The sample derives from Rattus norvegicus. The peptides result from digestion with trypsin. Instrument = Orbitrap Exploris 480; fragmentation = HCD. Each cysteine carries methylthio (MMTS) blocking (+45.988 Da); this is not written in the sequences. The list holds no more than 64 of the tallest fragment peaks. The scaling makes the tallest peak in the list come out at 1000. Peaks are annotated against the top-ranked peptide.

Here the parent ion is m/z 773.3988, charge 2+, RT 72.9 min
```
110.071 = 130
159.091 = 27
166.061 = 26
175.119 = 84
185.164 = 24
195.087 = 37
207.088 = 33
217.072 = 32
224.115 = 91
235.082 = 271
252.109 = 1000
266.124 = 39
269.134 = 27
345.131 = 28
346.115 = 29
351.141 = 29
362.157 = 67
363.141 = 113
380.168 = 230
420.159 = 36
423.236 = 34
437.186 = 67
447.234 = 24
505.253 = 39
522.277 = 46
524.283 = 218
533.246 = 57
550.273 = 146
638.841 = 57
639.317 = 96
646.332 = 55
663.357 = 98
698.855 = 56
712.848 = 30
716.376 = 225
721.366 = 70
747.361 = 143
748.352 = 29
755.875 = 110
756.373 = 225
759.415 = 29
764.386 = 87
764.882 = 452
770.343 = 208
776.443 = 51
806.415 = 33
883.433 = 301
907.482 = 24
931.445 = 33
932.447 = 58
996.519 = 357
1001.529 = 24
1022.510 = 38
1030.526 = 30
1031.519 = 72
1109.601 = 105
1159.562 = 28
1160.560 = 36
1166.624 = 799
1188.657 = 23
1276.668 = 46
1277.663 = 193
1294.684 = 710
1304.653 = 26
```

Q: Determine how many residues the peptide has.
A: Number of residues: 13.

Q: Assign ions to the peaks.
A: y1 = 175.119, y3 = 423.236, y4 = 524.283, y5 = 639.317, y7 = 883.433, y8 = 996.519, y9 = 1109.601, y10 = 1166.624, y11 = 1294.684, y12 2+ = 716.376, b2 = 252.109, b3 = 380.168, b4 = 437.186, b5 = 550.273, b6 = 663.357, b7 = 776.443, b8 = 907.482, b9 = 1022.510, y11-H2O = 1276.668, y11-NH3 = 1277.663, y11-H2O 2+ = 638.841, b2-NH3 = 235.082, b3-H2O = 362.157, b3-NH3 = 363.141, b4-NH3 = 420.159, b5-NH3 = 533.246, b6-NH3 = 646.332, b7-NH3 = 759.415, a2 = 224.115, a5 = 522.277, precursor-H2O 2+ = 764.386, precursor-NH3 2+ = 764.882, int. HQ = 266.124, Imm-H = 110.071

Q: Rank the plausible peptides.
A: {"NHQGLLLMDTTFR": 0.99}

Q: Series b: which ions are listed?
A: b2, b3, b4, b5, b6, b7, b8 and b9.

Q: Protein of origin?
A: Pyruvate carboxylase, mitochondrial (Pc, P52873), residues 559 to 571.